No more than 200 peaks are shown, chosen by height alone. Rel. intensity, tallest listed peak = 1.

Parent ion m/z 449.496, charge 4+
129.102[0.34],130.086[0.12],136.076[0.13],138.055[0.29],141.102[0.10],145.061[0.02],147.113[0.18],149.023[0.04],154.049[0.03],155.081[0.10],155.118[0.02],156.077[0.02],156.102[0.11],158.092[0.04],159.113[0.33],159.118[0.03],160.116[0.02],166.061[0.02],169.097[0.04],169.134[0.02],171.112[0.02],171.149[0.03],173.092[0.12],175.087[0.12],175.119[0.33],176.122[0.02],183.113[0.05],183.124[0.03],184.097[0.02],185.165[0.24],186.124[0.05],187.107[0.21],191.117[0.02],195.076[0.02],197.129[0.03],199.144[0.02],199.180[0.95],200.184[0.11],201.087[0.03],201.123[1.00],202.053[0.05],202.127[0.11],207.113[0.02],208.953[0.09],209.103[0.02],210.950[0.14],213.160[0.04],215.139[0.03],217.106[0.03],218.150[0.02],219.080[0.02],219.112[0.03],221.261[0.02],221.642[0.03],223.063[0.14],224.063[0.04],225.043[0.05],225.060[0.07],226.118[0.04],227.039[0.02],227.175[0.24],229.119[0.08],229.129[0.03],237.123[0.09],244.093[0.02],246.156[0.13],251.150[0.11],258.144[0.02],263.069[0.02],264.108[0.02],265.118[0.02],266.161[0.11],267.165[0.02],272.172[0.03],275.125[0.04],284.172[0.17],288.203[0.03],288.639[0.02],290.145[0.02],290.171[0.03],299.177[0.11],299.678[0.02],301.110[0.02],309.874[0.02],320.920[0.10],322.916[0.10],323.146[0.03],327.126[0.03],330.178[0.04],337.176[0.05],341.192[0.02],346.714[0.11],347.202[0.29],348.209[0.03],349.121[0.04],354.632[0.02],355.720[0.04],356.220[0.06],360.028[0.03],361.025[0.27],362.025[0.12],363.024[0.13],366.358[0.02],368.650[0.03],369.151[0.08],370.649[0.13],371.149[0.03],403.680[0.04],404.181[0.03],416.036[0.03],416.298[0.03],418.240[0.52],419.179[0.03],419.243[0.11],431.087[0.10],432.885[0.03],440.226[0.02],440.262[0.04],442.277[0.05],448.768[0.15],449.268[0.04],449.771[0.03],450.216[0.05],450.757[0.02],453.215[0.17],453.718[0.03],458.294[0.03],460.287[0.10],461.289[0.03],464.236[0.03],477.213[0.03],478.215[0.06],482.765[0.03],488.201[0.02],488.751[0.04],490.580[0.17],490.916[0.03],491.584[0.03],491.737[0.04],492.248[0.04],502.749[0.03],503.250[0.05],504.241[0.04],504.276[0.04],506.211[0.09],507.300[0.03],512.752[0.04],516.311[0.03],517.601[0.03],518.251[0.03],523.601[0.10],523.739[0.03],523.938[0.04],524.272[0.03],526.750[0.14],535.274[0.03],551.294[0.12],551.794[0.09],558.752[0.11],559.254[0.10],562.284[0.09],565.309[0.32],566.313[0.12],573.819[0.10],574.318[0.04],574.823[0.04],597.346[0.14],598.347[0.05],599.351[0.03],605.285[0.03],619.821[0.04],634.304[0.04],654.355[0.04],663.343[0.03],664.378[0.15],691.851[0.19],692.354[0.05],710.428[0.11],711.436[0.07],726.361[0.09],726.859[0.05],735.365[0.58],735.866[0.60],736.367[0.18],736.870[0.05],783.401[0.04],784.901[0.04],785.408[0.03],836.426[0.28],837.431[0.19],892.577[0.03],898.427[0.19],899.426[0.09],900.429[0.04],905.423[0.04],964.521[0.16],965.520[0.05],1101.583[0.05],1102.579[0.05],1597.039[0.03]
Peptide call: LIVSGSHHKGDVFATAR
ID confidence: very high, 99%
Monoisotopic mass: 1793.9537 Da
Cleavages seen: 14 of 16
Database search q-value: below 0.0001
Protein: Cyclic pyranopterin monophosphate synthase (moaC, B6EGI3)
Location: 43-59
Taxon: Aliivibrio salmonicida
Measured neutral mass: 1793.955 Da
Residues the ladder does not order: G10-D11
Matched peaks: {"175.119": "y1", "246.156": "y2", "347.202": "y3", "418.240": "y4", "565.309": "y5", "664.378": "y6", "836.426": "y8", "964.521": "y9", "482.765": "y9²⁺", "1101.583": "y10", "551.294": "y10²⁺", "619.821": "y11²⁺", "663.343": "y12²⁺", "691.851": "y13²⁺", "735.365": "y14²⁺", "490.580": "y14³⁺", "784.901": "y15²⁺", "523.601": "y15³⁺", "227.175": "b2", "158.092": "y1-NH3", "229.129": "y2-NH3", "330.178": "y3-NH3", "726.361": "y14-H2O²⁺", "199.180": "a2", "369.151": "internal-SGSH", "419.179": "internal-GSHH", "176.122": "y1 iso1", "200.184": "a2 iso1", "348.209": "y3 iso1", "419.243": "y4 iso1", "490.916": "y14³⁺ iso1", "523.938": "y15³⁺ iso1", "524.272": "y15³⁺ iso2", "551.794": "y10²⁺ iso1", "566.313": "y5 iso1", "692.354": "y13²⁺ iso1", "726.859": "y14-H2O²⁺ iso1", "735.866": "y14²⁺ iso1", "736.367": "y14²⁺ iso2", "736.870": "y14²⁺ iso3", "785.408": "y15²⁺ iso1", "837.431": "y8 iso1", "965.520": "y9 iso1", "1102.579": "y10 iso1"}

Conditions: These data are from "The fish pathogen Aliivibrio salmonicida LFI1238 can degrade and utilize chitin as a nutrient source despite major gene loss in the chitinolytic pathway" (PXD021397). Organism(s): Aliivibrio salmonicida LFI1238. The sample: strain: LFI1238; medium: minimal medium with 1% beta-chitin as sole carbon source; time: mid-exponential phase. The sample was digested using trypsin. Instrument = Q Exactive; fragmentation = HCD.